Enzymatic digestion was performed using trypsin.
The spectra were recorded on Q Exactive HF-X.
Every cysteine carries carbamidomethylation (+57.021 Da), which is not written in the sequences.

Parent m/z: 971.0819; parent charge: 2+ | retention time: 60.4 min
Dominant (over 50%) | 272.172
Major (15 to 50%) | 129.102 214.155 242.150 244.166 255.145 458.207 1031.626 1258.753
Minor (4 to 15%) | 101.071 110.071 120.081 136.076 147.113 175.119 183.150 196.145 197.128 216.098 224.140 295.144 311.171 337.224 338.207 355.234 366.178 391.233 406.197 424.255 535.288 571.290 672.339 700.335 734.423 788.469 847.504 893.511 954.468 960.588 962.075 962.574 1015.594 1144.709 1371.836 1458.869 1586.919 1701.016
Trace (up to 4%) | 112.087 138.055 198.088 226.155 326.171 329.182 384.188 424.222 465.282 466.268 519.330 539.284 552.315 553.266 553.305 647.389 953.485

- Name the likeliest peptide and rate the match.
  QILQSINIAILSQKFPK
Confidence: high, 99%
Other possibilities: none in contention

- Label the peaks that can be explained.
  101.071	a1
120.081	imm. F
129.102	y1-H2O
147.113	y1
198.088	int. QS-H2O
214.155	a2
216.098	int. QS
224.140	b2-H2O
226.155	y2-H2O
242.150	b2
244.166	y2
311.171	int. LQS-H2O
329.182	int. LQS
337.224	b3-H2O
338.207	b3-NH3
355.234	b3
391.233	y3
465.282	b4-H2O
466.268	b4-NH3
519.330	y4
552.315	b5-H2O
647.389	y5
734.423	y6
847.504	y7
893.511	b8-NH3
960.588	y8
962.075	precursor-H2O++
962.574	precursor-NH3++
1031.626	y9
1144.709	y10
1258.753	y11
1371.836	y12
1458.869	y13
1586.919	y14

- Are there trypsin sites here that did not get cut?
  1, located after K14.